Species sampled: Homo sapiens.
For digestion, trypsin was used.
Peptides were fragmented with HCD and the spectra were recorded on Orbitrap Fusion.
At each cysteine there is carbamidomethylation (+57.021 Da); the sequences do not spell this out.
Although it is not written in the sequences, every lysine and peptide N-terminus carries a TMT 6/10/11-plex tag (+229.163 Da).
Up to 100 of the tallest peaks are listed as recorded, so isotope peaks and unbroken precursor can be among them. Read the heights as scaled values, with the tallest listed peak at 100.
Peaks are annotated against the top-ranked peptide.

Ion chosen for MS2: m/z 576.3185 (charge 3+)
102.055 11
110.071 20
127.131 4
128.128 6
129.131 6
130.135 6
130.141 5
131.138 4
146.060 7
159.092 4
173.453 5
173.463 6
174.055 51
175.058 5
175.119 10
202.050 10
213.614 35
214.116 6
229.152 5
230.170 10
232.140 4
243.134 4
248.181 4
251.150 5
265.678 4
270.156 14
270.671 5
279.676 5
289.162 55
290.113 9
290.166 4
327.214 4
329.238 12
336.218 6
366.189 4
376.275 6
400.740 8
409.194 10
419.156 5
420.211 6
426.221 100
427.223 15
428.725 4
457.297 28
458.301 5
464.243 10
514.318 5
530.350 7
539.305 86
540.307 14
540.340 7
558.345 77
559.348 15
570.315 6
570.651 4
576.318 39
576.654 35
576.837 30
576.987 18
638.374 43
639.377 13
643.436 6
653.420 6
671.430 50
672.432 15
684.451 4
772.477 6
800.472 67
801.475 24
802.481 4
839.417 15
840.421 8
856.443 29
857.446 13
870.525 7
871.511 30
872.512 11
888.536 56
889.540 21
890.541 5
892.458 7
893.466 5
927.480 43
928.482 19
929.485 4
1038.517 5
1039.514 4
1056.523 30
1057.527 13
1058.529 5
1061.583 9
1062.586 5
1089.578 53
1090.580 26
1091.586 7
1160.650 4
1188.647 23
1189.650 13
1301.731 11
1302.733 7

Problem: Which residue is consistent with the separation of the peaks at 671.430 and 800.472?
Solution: A difference of 129.042 is observed; it matches glutamate (E), residue mass 129.043.

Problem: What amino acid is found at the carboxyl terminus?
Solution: R (arginine).

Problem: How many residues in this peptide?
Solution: Residue count: 13.

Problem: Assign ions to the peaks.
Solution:
  175.119 y1
  232.140 y2
  289.162 y3
  426.221 y4
  213.614 y4++
  539.305 y5
  270.156 y5++
  638.374 y6
  856.443 y7
  428.725 y7++
  927.480 y8
  464.243 y8++
  1056.523 y9
  329.238 b1
  457.297 b2
  558.345 b3
  671.430 b4
  800.472 b5
  871.511 b6
  1089.578 b7
  1188.647 b8
  1301.731 b9
  409.194 y4-NH3
  839.417 y7-NH3
  420.211 y7-NH3++
  1038.517 y9-H2O
  540.340 b3-H2O
  653.420 b4-H2O
  530.350 a3
  643.436 a4
  772.477 a5
  1061.583 a7
  1160.650 a8
  570.315 precursor-H2O+++
  576.318 precursor+++
  243.134 internal-LE
  251.150 internal-IH
  290.113 internal-AW[Dioxidation]
  419.156 internal-EAW[Dioxidation]
  102.055 imm. E
  110.071 imm. H
  159.092 imm. W
  230.170 tag ion
  127.131 reporter
  128.128 reporter
  129.131 reporter
  130.135 reporter
  130.141 reporter
  131.138 reporter
  214.116 y4++ M+1
  290.166 y3 M+1
  427.223 y4 M+1
  458.301 b2 M+1
  540.307 y5 M+1
  559.348 b3 M+1
  570.651 precursor-H2O+++ M+1
  576.654 precursor+++ M+1
  576.987 precursor+++ M+2
  639.377 y6 M+1
  672.432 b4 M+1
  801.475 b5 M+1
  802.481 b5 M+2
  840.421 y7-NH3 M+1
  857.446 y7 M+1
  872.512 b6 M+1
  928.482 y8 M+1
  929.485 y8 M+2
  1039.514 y9-H2O M+1
  1057.527 y9 M+1
  1058.529 y9 M+2
  1062.586 a7 M+1
  1090.580 b7 M+1
  1091.586 b7 M+2
  1189.650 b8 M+1
  1302.733 b9 M+1

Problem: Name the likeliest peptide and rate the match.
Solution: VQTLEAW[Dioxidation]VIHGGR
Confidence in the match: 0.90

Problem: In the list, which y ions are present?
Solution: y1, y2, y3, y4, y5, y6, y7, y8 and y9.

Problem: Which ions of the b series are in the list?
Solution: b1, b2, b3, b4, b5, b6, b7, b8 and b9.

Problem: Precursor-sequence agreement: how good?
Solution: A theoretical m/z of 576.3194 puts the error at -1.6 ppm.

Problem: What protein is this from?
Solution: ADP-ribosyl cyclase/cyclic ADP-ribose hydrolase 1 (CD38, P28907), residues 235 to 247.